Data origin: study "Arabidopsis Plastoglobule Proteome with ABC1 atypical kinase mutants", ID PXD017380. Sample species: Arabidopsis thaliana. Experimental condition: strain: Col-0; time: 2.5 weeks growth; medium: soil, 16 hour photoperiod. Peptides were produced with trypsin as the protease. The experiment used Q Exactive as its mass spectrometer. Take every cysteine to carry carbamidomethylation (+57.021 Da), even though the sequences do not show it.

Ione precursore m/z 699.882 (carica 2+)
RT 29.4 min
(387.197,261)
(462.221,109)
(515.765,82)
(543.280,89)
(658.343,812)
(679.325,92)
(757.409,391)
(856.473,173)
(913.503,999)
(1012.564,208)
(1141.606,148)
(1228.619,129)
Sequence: VASEVGVVPVDEAK 99%
Modified residues: none
Monoisotopic mass: 1397.7402 Da
Intensity explained: 88%
Bonds covered: 8 of 13
Observed mass: 1397.749 Da
Assignments:
(387.197,261) ?
(462.221,109) y4
(515.765,82) ?
(543.280,89) b6
(658.343,812) y6
(679.325,92) ?
(757.409,391) y7
(856.473,173) y8
(913.503,999) y9
(1012.564,208) y10
(1141.606,148) y11
(1228.619,129) y12